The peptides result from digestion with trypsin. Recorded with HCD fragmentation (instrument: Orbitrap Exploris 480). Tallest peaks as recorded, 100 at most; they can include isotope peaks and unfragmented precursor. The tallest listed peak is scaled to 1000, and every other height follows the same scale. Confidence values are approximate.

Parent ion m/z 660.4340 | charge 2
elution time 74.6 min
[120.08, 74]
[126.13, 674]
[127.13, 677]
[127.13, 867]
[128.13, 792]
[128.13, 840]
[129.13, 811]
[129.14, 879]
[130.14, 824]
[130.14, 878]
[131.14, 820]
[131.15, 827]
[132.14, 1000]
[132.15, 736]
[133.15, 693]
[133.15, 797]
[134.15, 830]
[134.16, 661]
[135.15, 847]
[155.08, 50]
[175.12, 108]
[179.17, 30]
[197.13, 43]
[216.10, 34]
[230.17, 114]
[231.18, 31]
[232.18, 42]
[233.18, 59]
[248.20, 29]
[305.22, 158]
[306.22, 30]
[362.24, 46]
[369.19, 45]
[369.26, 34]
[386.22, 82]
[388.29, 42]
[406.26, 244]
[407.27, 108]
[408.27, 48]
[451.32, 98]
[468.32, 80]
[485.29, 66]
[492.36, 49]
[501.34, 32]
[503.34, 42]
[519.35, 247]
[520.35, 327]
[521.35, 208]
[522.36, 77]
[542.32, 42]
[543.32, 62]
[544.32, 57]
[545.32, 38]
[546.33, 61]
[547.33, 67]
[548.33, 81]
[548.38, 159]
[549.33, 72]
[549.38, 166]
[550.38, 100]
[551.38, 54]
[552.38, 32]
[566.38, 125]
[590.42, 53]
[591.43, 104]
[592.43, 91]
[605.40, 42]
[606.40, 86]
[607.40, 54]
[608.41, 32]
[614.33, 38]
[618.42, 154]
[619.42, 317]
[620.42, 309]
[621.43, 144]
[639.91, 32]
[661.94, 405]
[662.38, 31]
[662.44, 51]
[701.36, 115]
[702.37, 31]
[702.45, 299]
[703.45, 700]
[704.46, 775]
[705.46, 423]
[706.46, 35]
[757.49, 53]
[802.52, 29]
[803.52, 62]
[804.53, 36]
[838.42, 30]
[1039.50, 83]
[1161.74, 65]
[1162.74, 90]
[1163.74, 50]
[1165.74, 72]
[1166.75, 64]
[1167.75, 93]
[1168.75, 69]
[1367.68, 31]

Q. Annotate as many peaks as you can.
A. 126.13 (tag reporter), 127.13 (tag reporter), 127.13 (tag reporter), 128.13 (tag reporter), 128.13 (tag reporter), 129.13 (tag reporter), 129.14 (tag reporter), 130.14 (tag reporter), 130.14 (tag reporter), 131.14 (tag reporter), 131.15 (tag reporter), 132.14 (tag reporter), 132.15 (tag reporter), 133.15 (tag reporter), 133.15 (tag reporter), 134.15 (tag reporter), 134.16 (tag reporter), 135.15 (tag reporter), 305.22 (tag ion), 306.22 (tag ion isotope), 406.26 (b1), 407.27 (b1 isotope), 408.27 (b1 2nd isotope), 451.32 (y1), 501.34 (b2-H2O), 519.35 (b2), 548.38 (y2), 590.42 (a3), 605.40 (y3), 618.42 (b3), 702.45 (y4)

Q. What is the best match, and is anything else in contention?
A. (tmtpro)-TLVPGPK(tmtpro)
Confidence in the match: 95%
Could also be: none found

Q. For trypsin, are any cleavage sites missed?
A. There are none.

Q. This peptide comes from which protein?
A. Peptidyl-prolyl cis-trans isomerase FKBP8 (Fkbp8, O35465), residues 96 to 102.

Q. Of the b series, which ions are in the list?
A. b1, b2 and b3.